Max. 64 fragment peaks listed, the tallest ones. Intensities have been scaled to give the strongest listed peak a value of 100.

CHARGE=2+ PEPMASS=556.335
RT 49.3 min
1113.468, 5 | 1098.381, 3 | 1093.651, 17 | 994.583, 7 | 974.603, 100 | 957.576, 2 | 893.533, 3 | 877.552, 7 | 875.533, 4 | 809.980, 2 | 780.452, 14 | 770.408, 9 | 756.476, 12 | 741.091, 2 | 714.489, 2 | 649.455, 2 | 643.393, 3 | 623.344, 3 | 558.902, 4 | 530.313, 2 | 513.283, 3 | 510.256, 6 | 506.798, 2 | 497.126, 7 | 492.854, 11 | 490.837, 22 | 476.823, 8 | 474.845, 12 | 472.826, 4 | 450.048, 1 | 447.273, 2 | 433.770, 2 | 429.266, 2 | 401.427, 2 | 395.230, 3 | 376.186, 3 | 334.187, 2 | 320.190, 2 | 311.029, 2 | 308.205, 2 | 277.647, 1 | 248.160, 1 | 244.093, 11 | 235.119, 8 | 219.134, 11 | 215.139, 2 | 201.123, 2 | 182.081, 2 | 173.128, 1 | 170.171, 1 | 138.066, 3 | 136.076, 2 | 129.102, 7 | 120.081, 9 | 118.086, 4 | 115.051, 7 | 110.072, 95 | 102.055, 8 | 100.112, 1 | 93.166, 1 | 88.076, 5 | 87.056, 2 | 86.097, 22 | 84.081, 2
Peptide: HPYRLILTV
Estimated probability: 99%
Calculated mass: 1110.6550 Da | Cleavages seen: 8 of 8 | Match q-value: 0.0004 | Protein match: Non-receptor tyrosine-protein kinase TYK2 (TYK2, P29597) | Position in protein: 479-487 | Measured neutral mass: 1110.655 Da
Assigned peaks: y1 (118.086), y2 (219.134), y6 (714.489), y7 (877.552), y8 (974.603), b2 (235.119), b4^2+ (277.647), b5^2+ (334.187), b6 (780.452), b7 (893.533), b7^2+ (447.273), b8 (994.583), y2-H2O (201.123), y8-NH3 (957.576), b7-H2O (875.533), internal LT (215.139), internal PYRL (530.313), internal PYRLI (643.393), internal PYRLIL (756.476), immonium L/I (86.097), immonium H (110.072), immonium Y (136.076)
Probable second peptide in the scan: GGEVFIDFTK/2 at m/z 556.79, with b2 (115.051), b3 (244.093), y2 (248.160), y3 (395.230), y4 (510.256), y5 (623.344), y6 (770.408)

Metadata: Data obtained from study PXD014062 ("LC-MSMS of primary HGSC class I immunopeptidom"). This sample is of Homo sapiens origin. Sample conditions: material: ovarian tumor tissue; clinical group: high-grade serous ovarian carcinoma; extract: MHC class I immunoprecipitated peptides (W6/32). The spectra come from peptides that were not subjected to protease digestion. The peptides were measured on Q Exactive HF.